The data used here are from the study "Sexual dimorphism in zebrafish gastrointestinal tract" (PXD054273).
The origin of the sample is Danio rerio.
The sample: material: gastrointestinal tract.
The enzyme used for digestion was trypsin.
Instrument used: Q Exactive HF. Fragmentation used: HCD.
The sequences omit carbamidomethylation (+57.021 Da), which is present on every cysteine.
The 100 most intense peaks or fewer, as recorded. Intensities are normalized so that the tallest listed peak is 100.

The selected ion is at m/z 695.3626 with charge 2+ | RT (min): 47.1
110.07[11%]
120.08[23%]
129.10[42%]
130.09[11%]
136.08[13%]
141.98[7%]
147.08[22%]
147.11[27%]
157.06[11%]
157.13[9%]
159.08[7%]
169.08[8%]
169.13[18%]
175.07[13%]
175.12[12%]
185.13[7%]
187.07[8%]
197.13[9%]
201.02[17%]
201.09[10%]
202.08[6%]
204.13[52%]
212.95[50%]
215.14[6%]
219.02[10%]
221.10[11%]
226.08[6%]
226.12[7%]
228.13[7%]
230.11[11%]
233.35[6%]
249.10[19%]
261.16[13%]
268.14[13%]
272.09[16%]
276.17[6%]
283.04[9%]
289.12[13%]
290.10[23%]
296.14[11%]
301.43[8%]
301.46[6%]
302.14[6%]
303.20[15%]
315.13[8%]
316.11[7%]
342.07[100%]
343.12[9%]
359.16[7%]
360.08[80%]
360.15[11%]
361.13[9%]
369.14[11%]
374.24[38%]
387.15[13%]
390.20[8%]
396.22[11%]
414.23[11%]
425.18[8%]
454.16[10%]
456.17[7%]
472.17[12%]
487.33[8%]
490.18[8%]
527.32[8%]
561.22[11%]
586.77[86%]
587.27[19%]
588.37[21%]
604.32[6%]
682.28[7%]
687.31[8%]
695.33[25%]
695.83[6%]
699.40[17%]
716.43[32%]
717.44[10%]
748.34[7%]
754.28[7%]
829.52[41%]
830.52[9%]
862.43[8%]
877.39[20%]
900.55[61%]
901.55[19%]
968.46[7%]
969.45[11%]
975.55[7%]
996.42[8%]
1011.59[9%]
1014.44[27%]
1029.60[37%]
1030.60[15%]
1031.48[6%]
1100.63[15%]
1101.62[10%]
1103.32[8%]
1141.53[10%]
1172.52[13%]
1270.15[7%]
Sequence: SSN(deam)AEAIQTIAVGK
Conf.: firm
Other candidates: -
PTMs: deamidation on N3
Molecular formula: C58H100N16O23
Monoisotopic mass: 1388.7147 Da
Intensity explained: 39%
From protein: chymotrypsin (ctrb.1, Q7SX97)
Residues: 92-105
Species: Danio rerio
Residues the ladder does not order: none
Fragment assignments: 147.11 [y1+ +K]; 204.13 [y2+ +G]; 303.20 [y3+ +V]; 374.24 [y4+ +A]; 487.33 [y5+ +I]; 588.37 [y6+ +T]; 716.43 [y7+ +Q]; 829.52 [y8+ +I]; 900.55 [y9+ +A]; 1029.60 [y10+ +E]; 1100.63 [y11+ +A]; 175.07 [b2+ +SS]; 290.10 [b3+ +N(deam)]; 361.13 [b4+ +A]; 490.18 [b5+ +E]; 561.22 [b6+ +A]; 129.10 [y1-H2O+]; 130.09 [y1-NH3+]; 699.40 [y7-NH3+]; 1011.59 [y10-H2O+]; 157.06 [b2-H2O+]; 272.09 [b3-H2O+]; 343.12 [b4-H2O+]; 472.17 [b5-H2O+]; 147.08 [a2+]; 228.13 [internal-AVG]; 316.11 [internal-N(deam)AE]; 387.15 [internal-N(deam)AEA]; 414.23 [internal-AIQT]; 717.44 [y7+ 13C]; 830.52 [y8+ 13C]; 1030.60 [y10+ 13C]